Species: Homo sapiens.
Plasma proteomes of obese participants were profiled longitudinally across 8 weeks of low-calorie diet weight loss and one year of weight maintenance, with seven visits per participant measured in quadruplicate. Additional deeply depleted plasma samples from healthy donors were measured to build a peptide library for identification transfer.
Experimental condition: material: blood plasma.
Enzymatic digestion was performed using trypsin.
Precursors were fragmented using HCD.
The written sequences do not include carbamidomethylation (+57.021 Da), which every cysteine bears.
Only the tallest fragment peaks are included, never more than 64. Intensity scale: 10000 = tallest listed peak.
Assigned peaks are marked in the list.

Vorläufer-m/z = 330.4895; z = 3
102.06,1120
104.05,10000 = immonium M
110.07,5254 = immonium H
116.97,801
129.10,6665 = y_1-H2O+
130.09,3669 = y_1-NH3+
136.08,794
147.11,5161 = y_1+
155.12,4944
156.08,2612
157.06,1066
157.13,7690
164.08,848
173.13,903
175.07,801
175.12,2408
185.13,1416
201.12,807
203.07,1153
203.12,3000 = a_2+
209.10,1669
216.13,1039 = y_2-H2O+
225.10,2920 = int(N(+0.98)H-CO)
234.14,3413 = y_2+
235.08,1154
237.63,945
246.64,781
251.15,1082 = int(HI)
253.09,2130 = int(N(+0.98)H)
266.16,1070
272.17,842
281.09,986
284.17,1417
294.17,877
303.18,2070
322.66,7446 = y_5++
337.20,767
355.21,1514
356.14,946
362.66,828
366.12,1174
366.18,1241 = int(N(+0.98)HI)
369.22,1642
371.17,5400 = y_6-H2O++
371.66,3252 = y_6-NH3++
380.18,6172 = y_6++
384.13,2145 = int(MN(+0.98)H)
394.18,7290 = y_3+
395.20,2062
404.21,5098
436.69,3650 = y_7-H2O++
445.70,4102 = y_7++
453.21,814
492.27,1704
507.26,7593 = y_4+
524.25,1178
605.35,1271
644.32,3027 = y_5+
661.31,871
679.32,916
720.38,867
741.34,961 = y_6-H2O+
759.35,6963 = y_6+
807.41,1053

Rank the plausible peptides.
VMN(+0.98)HICSK, almost certain

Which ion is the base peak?
That's immonium M at m/z 104.05, in other words the immonium ion of methionine.